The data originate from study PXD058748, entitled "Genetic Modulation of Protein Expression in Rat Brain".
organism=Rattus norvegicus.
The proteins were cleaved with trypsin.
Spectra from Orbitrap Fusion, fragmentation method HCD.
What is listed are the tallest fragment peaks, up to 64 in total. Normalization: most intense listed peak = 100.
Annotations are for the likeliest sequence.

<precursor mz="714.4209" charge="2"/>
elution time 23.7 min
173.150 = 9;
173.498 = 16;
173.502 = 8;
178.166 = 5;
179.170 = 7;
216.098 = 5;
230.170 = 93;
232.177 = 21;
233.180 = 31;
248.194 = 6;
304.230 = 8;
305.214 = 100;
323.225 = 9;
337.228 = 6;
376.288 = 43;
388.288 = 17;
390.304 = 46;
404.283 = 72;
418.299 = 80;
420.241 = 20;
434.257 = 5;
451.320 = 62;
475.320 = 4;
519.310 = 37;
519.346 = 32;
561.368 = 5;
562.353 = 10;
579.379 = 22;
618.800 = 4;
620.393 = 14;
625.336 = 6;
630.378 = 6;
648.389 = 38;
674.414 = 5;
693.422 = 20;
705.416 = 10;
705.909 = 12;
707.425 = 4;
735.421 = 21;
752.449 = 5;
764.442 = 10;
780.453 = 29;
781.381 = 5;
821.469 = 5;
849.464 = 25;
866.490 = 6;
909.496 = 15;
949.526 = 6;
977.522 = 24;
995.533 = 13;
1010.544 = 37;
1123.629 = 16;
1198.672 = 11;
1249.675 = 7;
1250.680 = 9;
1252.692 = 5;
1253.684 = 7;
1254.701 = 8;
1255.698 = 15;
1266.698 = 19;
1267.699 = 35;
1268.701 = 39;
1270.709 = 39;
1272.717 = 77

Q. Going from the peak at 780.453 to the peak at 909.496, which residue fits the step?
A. Gap: 129.043 | Match: glutamate (E) | Residue mass: 129.043

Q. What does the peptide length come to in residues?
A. 7 residues long.

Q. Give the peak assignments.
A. 451.32: y1 +K(tmtpro); 579.38: y2 +Q; 693.42: y3 +N; 780.45: y4 +S; 909.50: y5 +E; 1010.54: y6 +T; 418.30: b1 +(tmtpro)-L; 519.35: b2 +T; 648.39: b3 +E; 735.42: b4 +S; 849.46: b5 +N; 977.52: b6 +Q; 561.37: y2-H2O; 562.35: y2-NH3; 630.38: b3-H2O; 390.30: a1; 620.39: a3; 707.43: a4; 821.47: a5; 949.53: a6; 705.42: precursor-H2O(2+); 705.91: precursor-NH3(2+); 305.21: whole tag

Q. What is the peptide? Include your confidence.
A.
- (tmtpro)-LTESNQK(tmtpro)	99%

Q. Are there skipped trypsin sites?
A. No site was missed.

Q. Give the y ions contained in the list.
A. y1, y2, y3, y4, y5 and y6.

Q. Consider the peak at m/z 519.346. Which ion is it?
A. Ion b2 is the peak at m/z 519.346: the first 2 residues (LT), charge 1+.

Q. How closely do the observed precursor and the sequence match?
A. The theoretical m/z is 714.4211, which gives an error of -0.3 ppm.